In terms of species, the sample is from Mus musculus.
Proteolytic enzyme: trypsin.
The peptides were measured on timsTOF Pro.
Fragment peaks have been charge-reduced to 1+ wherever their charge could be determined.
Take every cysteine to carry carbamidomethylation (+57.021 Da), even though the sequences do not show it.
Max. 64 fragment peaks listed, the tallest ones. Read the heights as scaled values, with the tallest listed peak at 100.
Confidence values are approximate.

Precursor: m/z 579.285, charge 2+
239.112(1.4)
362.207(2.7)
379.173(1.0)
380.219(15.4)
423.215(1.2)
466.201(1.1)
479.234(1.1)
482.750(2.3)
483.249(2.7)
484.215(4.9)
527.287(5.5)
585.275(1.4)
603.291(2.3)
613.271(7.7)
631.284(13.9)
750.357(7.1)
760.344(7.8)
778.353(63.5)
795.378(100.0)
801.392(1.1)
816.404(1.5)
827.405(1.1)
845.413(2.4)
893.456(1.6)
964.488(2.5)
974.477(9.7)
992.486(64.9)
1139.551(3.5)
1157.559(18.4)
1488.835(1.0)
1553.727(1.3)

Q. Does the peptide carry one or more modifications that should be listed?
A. Yes. Modification(s): hydroxyisobutyrylation on K8.

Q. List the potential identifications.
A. THSASFFK[hydroxyisobutyryl]F
Probability: 0.90

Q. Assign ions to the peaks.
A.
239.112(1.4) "b2+"
362.207(2.7) "y2-H2O+"
379.173(1.0) "b4-H2O+"
380.219(15.4) "y2+"
423.215(1.2) "?"
466.201(1.1) "b5-H2O+"
479.234(1.1) "?"
482.750(2.3) "?"
483.249(2.7) "?"
484.215(4.9) "b5+"
527.287(5.5) "y3+"
585.275(1.4) "?"
603.291(2.3) "a6+"
613.271(7.7) "b6-H2O+"
631.284(13.9) "b6+"
750.357(7.1) "a7+"
760.344(7.8) "b7-H2O+"
778.353(63.5) "b7+"
795.378(100.0) "?"
801.392(1.1) "?"
816.404(1.5) "?"
827.405(1.1) "?"
845.413(2.4) "?"
893.456(1.6) "?"
964.488(2.5) "a8+"
974.477(9.7) "b8-H2O+"
992.486(64.9) "b8+"
1139.551(3.5) "?"
1157.559(18.4) "p+"
1488.835(1.0) "?"
1553.727(1.3) "?"

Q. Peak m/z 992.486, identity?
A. The m/z 992.486 peak is b8+, meaning the first 8 residues (THSASFFK), charge 1+.